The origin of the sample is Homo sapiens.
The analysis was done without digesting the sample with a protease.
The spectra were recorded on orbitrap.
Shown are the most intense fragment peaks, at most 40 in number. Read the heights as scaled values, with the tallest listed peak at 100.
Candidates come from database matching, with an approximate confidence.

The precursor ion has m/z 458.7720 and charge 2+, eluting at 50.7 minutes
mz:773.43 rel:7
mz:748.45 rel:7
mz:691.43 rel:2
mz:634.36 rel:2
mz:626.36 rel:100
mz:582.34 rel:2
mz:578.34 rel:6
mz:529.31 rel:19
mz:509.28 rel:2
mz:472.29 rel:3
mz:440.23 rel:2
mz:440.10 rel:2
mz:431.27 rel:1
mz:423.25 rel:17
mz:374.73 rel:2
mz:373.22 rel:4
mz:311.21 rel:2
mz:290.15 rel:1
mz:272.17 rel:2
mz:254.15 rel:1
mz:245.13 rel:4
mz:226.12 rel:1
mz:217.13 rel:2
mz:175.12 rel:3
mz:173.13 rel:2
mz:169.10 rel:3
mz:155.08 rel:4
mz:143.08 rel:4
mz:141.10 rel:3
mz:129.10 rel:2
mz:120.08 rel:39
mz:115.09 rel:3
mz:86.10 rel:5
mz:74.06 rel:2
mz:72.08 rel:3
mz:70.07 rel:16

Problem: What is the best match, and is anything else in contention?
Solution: APGIFKQR (99%)

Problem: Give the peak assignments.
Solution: immonium P at 70.07, immonium L/I at 86.10, immonium F at 120.08, a2 at 141.10, b2 at 169.10, y1 at 175.12, b3 at 226.12, y6^2 at 374.73, y7^2 at 423.25, y3 at 431.27, y4 at 578.34, y5 at 691.43, y6 at 748.45
Likely interfering peptide: AAFPGVTPR [z=2] - b2 at 143.08, y2 at 272.17, b3 at 290.15, y3 at 373.22, y4 at 472.29, y5 at 529.31, y6 at 626.36, y7 at 773.43